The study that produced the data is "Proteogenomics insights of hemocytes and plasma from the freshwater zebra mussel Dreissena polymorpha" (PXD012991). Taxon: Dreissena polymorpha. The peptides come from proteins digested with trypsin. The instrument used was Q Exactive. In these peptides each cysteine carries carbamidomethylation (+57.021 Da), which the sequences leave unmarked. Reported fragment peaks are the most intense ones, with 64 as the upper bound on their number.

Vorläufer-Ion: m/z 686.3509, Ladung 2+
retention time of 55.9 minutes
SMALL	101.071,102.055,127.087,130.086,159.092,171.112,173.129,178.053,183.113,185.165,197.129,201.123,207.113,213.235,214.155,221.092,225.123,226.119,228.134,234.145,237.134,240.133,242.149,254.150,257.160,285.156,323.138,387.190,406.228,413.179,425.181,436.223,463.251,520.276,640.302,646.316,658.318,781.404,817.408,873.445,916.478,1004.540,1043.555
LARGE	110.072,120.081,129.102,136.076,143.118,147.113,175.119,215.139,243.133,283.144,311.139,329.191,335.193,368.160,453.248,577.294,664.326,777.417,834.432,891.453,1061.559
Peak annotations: 120.081 Imm-F, 129.102 y1-H2O, 130.086 y1-NH3, 136.076 Imm-Y, 143.118 internal GI-CO, 147.113 y1, 171.112 internal GI, 173.129 internal LS-CO, 183.113 internal LS-H2O, 201.123 internal LS, 221.092 internal YG, 228.134 internal GIG, 234.145 y2, 283.144 a2, 285.156 internal GIGG, 311.139 b2, 335.193 y3, 368.160 b3, 406.228 y4, 463.251 y5, 520.276 y6, 577.294 y7, 646.316 y8-H2O, 664.326 y8, 777.417 y9, 817.408 y10-NH3, 834.432 y10, 873.445 y11-H2O, 891.453 y11, 1004.540 y12, 1043.555 y13-H2O, 1061.559 y13
Proposed peptide: FYGIGGLSGGGATSK (99%)
Calculated mass: 1370.6830 Da
Mass error: +3.1 ppm
Bonds covered: 13 of 14
Organism: Dreissena polymorpha